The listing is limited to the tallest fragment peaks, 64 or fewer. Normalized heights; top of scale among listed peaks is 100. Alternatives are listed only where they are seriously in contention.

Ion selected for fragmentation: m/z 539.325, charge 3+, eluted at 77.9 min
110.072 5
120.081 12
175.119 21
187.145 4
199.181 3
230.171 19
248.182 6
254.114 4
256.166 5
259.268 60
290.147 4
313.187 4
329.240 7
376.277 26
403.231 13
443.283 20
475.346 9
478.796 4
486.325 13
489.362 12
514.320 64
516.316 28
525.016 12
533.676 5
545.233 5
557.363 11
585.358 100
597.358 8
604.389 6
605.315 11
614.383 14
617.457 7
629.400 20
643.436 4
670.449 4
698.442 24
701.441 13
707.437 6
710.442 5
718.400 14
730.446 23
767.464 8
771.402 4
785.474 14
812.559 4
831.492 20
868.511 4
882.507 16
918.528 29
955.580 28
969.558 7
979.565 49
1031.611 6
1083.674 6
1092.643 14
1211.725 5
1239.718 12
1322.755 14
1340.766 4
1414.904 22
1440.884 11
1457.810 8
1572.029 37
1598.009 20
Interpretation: [+229.1629]-VNAAISTTLLLDR (confident, 99%)
Cleavages seen: 12 of 12 | Species: Bacillus subtilis | Order not fixed by the main ion series: none
Peak assignments: 585.36: b4, 514.32: b3, 918.53: y8, 516.32: y4, 698.44: b5, 730.45: y6, 175.12: y1, 629.40: y5, 443.28: b2, 831.49: y7, 230.17: whole tag, 785.47: b6, 403.23: y3, 486.33: a3, 557.36: a4, 767.46: b6-18, 969.56: b8-18, 329.24: b1, 1031.61: y9, 256.17: internal AAI, 290.15: y2, 868.51: b7-18, 670.45: a5

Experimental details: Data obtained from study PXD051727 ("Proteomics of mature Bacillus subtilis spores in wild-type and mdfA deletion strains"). Source organism: Bacillus subtilis PY79. Sample conditions: strain: PY79; material: mature spores; extract: high pH reversed-phase peptide fraction; fraction: 6. Digested with trypsin. Data were collected on Orbitrap Fusion.